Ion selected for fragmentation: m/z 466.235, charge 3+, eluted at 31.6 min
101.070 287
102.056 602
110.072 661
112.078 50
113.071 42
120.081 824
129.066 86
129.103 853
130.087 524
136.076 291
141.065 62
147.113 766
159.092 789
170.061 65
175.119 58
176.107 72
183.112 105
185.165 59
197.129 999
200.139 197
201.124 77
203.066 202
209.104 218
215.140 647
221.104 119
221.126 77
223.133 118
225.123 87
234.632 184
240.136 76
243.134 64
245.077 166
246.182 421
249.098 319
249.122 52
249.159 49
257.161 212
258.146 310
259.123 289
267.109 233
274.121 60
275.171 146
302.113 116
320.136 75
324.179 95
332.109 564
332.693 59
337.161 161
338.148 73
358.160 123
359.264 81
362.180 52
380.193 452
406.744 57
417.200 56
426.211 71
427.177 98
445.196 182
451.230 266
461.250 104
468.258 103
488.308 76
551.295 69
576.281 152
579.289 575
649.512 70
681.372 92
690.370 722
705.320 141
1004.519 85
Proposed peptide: LEHAQIEDWQK 99%
Modified residues: none
Chemical formula: C62H93N17O20
Cleavages seen: 9 of 10
Measured neutral mass: 1395.683 Da
Order not fixed by the main ion series: L1-E2
Peak assignments: y1-H2O 129.103, immonium W 159.092, y1 147.113, immonium H 110.072, a2 215.140, immonium E 102.056, b5 579.289, y1-NH3 130.087, b3 380.193, y2-NH3 258.146, immonium Q 101.070, b4 451.230, y2-H2O 257.161, int. HAQ 337.161, y4 576.281, y2 275.171, y5 705.320, int. IED 358.160, y3 461.250, b2-H2O 225.123, int. EHA-H2O 320.136, int. EHA 338.148, a5 551.295, b2 243.134, b3-H2O 362.180
Probable co-eluting peptide: ELSDEIVK (2+, m/z 466.75): y2 246.182, y3 359.264, b4 445.196, y4 488.308, y6 690.370

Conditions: The proteins had been digested by trypsin. The instrument was Q Exactive.